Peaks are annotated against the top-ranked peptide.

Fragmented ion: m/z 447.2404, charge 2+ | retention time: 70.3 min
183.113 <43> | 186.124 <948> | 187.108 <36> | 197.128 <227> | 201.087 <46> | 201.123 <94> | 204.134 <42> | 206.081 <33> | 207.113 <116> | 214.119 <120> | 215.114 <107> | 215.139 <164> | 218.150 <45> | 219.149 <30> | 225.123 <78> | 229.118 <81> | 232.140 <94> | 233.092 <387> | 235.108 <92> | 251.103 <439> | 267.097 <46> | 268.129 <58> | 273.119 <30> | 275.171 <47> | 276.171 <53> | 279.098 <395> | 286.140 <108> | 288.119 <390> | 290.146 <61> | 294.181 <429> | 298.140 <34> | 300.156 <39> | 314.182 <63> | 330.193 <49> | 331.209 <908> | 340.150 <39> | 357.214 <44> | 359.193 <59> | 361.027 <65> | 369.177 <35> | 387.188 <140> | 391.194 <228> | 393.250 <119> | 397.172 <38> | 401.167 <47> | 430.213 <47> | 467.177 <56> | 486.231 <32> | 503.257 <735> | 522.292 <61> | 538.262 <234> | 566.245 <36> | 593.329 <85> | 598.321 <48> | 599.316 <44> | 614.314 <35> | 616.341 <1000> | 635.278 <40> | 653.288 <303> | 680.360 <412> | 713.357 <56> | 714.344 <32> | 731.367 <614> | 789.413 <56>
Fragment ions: y2 = 294.18, y3 = 393.25, y4 = 522.29, y5 = 593.33, y6 = 680.36, b2 = 214.12, y2-H2O = 276.17, a2 = 186.12, int(SAE) = 288.12, int(AEV) = 300.16, int(VSAE) = 387.19
Candidate: NVSAEVFK, probability 99%
Modifications: none
Precursor error: +0.9 ppm
Bond coverage: 5 of 7
Protein match: ATPase AAA-type core domain-containing protein (CT0993, Q8KDQ2)
Protein positions: 503-510
Order not shown by the fragments: N1-V2, F7-K8
Another precursor seems to contribute: YDLGDVGR [z=2] - y2 = 232.14, b2 = 279.10, y3 = 331.21, y5 = 503.26, y6 = 616.34, y7 = 731.37

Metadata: Derived from Chlorobaculum tepidum TLS. The peptides come from proteins digested with trypsin. The experiment used HCD for fragmentation.